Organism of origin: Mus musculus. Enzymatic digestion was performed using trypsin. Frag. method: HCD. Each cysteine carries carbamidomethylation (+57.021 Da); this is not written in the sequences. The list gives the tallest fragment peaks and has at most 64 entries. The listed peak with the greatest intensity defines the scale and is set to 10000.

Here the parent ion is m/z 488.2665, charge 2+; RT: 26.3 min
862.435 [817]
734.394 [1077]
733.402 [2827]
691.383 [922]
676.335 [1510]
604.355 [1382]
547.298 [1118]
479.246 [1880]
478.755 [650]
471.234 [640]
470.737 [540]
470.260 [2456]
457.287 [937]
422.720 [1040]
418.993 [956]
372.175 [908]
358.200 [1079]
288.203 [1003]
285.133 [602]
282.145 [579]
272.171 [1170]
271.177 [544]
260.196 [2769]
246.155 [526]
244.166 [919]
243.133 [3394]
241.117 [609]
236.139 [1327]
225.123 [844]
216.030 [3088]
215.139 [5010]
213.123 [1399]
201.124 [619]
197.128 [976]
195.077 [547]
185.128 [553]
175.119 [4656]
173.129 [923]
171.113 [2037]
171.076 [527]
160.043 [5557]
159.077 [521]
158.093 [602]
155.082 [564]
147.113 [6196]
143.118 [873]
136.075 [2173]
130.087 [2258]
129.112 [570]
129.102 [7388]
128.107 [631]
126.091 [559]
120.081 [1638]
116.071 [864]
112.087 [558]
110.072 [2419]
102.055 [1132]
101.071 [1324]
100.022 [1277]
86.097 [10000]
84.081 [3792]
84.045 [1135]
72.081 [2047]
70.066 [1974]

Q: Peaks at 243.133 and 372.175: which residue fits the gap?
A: The match is glutamate (E): gap 129.042, residue mass 129.043.

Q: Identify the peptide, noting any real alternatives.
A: LEEFGRPK
Confidence in the match: near certain, 99%

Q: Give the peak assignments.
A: y1 (147.113), y2 (244.166), y4 (457.287), y5 (604.355), y6 (733.402), y7 (862.435), b2 (243.133), b3 (372.175), y1-H2O (129.102), y1-NH3 (130.087), y6-H2O++ (358.200), y7-H2O++ (422.720), b2-H2O (225.123), a2 (215.139), imm. P (70.066), imm. E-H2O (84.045), imm. K-NH3 (84.081), imm. L/I (86.097), imm. E (102.055), imm. R-NH3 (112.087), imm. F (120.081), imm. R (129.112)

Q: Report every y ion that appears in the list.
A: y1, y2, y4, y5, y6 and y7.

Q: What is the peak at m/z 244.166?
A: Assignment for m/z 244.166: y2, i.e. the last 2 residues (PK), charge 1+.

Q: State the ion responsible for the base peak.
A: m/z 86.097 is assigned as imm. L/I, that is, the immonium ion of leucine or isoleucine.

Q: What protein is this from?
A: Guanine nucleotide exchange factor VAV2 (Vav2, Q60992), residues 395 to 402.